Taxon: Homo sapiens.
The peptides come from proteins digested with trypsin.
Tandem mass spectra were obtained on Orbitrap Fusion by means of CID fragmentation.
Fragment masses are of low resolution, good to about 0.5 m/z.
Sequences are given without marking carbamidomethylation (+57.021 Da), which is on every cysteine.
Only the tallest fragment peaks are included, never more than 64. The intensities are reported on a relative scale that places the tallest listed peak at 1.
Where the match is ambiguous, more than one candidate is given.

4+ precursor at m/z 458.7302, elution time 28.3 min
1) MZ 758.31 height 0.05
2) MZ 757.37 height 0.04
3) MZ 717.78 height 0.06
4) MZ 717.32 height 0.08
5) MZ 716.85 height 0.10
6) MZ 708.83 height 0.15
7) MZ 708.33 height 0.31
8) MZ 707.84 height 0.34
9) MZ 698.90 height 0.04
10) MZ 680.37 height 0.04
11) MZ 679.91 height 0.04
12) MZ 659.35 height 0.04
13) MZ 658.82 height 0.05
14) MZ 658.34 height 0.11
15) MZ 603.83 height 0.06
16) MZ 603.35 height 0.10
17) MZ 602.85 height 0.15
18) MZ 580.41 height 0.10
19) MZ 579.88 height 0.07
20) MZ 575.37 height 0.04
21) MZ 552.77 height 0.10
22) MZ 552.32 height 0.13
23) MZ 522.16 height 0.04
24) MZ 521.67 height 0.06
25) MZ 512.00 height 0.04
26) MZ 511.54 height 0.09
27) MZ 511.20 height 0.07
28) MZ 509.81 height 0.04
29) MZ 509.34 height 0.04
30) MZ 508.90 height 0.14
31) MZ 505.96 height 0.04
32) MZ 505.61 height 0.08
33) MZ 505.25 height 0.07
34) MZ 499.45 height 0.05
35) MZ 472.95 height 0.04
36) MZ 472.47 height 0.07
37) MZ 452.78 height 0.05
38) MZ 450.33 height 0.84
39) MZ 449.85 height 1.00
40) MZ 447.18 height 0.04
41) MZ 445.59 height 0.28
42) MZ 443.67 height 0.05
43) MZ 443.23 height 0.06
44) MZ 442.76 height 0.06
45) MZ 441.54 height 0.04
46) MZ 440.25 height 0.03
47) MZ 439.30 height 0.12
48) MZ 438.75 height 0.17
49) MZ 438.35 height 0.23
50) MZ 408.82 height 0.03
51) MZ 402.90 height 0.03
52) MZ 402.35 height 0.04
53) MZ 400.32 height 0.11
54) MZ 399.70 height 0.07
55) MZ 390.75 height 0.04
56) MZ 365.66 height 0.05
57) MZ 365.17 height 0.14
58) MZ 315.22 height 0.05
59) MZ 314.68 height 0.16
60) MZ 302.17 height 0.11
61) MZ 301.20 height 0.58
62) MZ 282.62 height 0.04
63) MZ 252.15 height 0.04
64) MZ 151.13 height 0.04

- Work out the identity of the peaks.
  301.20 y3 +PGK
400.32 y4 +V
499.45 y5 +V
552.32 y10++
252.15 b2 +NH
365.17 b7++
408.82 b8++ +S
445.59 b12+++
716.85 b13++ +V
511.54 b14+++ +V
658.34 b12-H2O++
707.84 b13-H2O++
314.68 b6++ or y6++
508.90 y9++ or y14+++
602.85 y11++ or b11++

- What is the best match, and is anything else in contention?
  NHGM[+15.9949]GDTSIKFEVVPGK
Confidence: near certain

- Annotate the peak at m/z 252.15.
  Identity of m/z 252.15: b2 - the first 2 residues (NH), charge 1+.

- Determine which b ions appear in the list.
  b2, b7, b8, b12, b13 and b14.

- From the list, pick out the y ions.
  y3, y4, y5 and y10.